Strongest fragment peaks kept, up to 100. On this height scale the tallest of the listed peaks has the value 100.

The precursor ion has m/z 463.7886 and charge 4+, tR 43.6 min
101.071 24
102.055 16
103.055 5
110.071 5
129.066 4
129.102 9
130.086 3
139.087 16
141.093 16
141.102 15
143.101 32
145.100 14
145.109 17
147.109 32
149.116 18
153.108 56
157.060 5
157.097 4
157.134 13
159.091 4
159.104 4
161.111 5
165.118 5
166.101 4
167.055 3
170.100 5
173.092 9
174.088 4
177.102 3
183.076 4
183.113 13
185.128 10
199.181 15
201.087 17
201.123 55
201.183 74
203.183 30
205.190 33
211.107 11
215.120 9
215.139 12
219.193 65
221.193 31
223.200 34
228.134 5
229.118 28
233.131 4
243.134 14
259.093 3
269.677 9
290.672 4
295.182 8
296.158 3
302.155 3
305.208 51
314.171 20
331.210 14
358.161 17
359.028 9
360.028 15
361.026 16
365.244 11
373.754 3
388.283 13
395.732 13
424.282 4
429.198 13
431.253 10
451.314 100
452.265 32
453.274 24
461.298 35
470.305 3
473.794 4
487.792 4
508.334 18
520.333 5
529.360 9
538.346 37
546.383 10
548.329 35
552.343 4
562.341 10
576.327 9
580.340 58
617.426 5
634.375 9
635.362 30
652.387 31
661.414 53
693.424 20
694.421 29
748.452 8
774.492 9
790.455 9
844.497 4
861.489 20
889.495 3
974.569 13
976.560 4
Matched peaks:
451.314 y1
538.346 y2
269.677 y2²⁺
652.387 y3
580.340 y10³⁺
546.383 b2
661.414 b3
331.210 b3²⁺
774.492 b4
452.265 b5²⁺
974.569 b6
487.792 b6²⁺
520.333 y2-H2O
634.375 y3-H2O
635.362 y3-NH3
748.452 y4-NH3
529.360 b2-NH3
296.158 int LEA-H2O
314.171 int LEA
358.161 int DLE
790.455 int K[iTRAQ8plex]DLE
102.055 imm(E)
305.208 cleaved tag
First choice: LK[iTRAQ8plex]DLEALLNSK[iTRAQ8plex]
Certainty: 0.99
Chemical formula: C69[13C]14H146N20[15N]2O24 | Calculated mass: 1851.1291 Da | Precursor error: -2.0 ppm | Bond coverage: 9 of 10 | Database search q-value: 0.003 | Observed mass: 1851.125 Da | Residues the ladder does not order: none

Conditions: Peptides were produced with trypsin as the protease. Tandem mass spectra were obtained on Q Exactive.